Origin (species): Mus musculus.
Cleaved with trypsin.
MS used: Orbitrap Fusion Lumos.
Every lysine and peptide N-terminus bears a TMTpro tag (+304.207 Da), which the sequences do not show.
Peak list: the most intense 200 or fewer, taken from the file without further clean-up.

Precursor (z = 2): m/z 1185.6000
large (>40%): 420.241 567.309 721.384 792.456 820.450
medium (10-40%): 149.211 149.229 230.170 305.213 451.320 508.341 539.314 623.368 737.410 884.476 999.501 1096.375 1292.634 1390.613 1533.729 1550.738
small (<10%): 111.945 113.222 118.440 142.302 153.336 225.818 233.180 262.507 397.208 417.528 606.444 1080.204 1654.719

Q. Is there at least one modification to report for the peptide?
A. No, nothing to report.

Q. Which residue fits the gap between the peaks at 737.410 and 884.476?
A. Spacing 147.066 -> phenylalanine (F), residue mass 147.068.

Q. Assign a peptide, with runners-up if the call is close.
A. DFPGVPYSGFDFNDGK, probability 0.99

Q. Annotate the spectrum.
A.
- y1, 451.320
- y2, 508.341
- y3, 623.368
- y4, 737.410
- y5, 884.476
- y6, 999.501
- y11, 1550.738
- b1, 420.241
- b2, 567.309
- b4, 721.384
- b5, 820.450
- y11-NH3, 1533.729
- a2, 539.314
- a5, 792.456
- tag ion, 305.213

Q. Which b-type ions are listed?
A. b1, b2, b4 and b5.

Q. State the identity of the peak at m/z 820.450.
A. Peak m/z 820.450 -> b5: the first 5 residues (DFPGV), charge 1+.

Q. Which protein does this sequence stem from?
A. Alpha-amylase 1 (Amy1, P00687), residues 140 to 155.